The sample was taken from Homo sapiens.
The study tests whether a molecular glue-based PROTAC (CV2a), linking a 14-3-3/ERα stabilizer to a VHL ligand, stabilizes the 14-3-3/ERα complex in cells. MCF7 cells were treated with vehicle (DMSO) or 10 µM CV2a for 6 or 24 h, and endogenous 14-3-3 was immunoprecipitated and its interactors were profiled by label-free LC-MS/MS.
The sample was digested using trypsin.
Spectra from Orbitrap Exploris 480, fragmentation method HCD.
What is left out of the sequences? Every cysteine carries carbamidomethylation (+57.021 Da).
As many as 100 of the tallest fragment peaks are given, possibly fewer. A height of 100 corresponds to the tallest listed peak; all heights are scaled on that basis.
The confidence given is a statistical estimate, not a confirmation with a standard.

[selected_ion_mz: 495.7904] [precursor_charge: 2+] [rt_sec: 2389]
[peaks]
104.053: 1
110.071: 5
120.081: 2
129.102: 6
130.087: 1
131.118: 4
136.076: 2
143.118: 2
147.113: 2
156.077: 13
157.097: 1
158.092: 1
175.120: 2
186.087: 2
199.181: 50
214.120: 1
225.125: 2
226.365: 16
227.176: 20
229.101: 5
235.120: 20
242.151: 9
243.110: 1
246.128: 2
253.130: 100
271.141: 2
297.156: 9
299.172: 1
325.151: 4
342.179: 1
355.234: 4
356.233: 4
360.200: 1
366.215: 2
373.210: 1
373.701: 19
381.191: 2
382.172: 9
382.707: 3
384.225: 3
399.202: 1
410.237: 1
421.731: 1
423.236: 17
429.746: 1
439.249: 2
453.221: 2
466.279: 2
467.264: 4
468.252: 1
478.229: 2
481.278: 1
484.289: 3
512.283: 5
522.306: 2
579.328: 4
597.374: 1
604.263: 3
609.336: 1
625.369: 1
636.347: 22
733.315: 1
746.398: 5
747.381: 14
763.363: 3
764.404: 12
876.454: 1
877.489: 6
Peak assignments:
156.077 y1 +H
253.130 y2 +P
366.215 y3 +I
423.236 y4 +G
522.306 y5 +V
579.328 y6 +G
636.347 y7 +G
764.404 y8 +Q
382.707 y8++
877.489 y9 +L
439.249 y9++
227.176 b2 +IL
355.234 b3 +Q
625.369 b7
235.120 y2-H2O
747.381 y8-NH3
199.181 a2
597.374 a7
129.102 internal-GV-CO
157.097 internal-GV
158.092 internal-QG-CO
186.087 internal-QG
214.120 internal-GGV
242.151 internal-LQ
243.110 internal-QGG
271.141 internal-GGVG
299.172 internal-LQG
342.179 internal-QGGV
110.071 imm(H)
Proposed sequence: ILQGGVGIPH
Confidence: 0.99
Other possibilities: none in contention
Modifications: none
Formula: C45H75N13O12
Monoisotopic mass: 989.5658 Da
Intensity explained: 71%
Neutral mass: 989.566 Da
Termini: one end was not made by the enzyme
Order taken from the database: none